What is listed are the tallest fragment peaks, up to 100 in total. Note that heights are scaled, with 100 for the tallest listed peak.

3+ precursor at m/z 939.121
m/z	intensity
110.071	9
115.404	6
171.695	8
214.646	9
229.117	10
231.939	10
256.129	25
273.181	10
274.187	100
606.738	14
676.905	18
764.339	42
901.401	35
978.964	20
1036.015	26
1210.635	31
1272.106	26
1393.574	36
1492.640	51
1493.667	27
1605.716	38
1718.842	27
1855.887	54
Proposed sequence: SSVETLELTHLIVEEAYHC[+57.0215]GASDVR, strong, 90%
Molecular formula: C120H191N33O43S
Cleavages seen: 9 of 24
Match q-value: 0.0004
Measured neutral mass: 2814.341 Da
Order not fixed by the main ion series: S1-L8, E14-Y17, C19-D23, V24-R25
Fragment ions:
274.187 y2
764.339 y7
901.401 y8
1393.574 y12
1492.640 y13
1605.716 y14
1718.842 y15
1855.887 y16
978.964 y17^2
1210.635 b11
256.129 b3-H2O
229.117 int(VE)
110.071 immonium H

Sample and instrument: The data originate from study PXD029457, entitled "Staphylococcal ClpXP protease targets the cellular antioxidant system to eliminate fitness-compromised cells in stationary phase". Derived from Staphylococcus aureus. Digestion of the proteins employed trypsin. Instrument | Orbitrap Fusion Lumos.